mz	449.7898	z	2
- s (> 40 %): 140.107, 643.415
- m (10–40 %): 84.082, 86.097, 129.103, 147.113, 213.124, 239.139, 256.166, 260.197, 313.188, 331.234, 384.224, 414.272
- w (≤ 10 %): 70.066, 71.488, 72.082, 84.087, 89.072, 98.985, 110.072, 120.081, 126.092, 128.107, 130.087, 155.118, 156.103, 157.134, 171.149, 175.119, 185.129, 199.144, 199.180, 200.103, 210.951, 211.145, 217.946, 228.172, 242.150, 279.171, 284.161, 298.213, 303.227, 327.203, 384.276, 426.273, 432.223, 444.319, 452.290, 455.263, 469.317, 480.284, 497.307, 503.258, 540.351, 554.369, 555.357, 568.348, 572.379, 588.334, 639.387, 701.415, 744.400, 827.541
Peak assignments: 147.113 = y1 +K; 260.197 = y2 +L; 331.234 = y3 +A; 444.319 = y4 +I; 572.379 = y5 +Q; 643.415 = y6 +A; 827.541 = y7 +K(prop); 414.272 = y7^2; 256.166 = b2 +AK(prop); 327.203 = b3 +A; 455.263 = b4 +Q; 568.348 = b5 +I; 639.387 = b6 +A; 129.103 = y1-H2O; 130.087 = y1-NH3; 555.357 = y5-NH3; 239.139 = b2-NH3; 228.172 = a2; 540.351 = a5; 157.134 = int(IA-CO); 185.129 = int(IA); 200.103 = int(AQ); 242.150 = int(QI); 298.213 = int(IAL); 313.188 = int(AQI); 384.224 = int(K(prop)AQ); 426.273 = int(QIAL); 497.307 = int(K(prop)AQI); 84.082 = imm(K-NH3); 86.097 = imm(L/I)
Interpretation: AK(prop)AQIALK (confidence 0.90)
PTMs: propionylation on K2; Chemical formula: C41H75N11O11; Theoretical neutral mass: 897.5648 Da; Precursor error: +0.3 ppm; Explained intensity: 62%; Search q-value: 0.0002; Species: Homo sapiens

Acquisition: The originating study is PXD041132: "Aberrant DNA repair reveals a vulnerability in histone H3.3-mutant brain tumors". Derived from Homo sapiens. The study asks how pediatric glioma histone H3.3 mutations (K27M, G34R, G34V) affect histone modifications alongside aberrant DNA repair. U2OS cells expressing SNAP-tagged wild-type or mutant H3.3 were extracted, and histone bands were profiled for post-translational modifications by label-free LC-MS/MS, with solvent blanks included. Sample details: strain: U2OS; material: cells (histone gel bands from total extract). The protease here was trypsin. MS2 spectra: HCD, acquired on Q Exactive HF.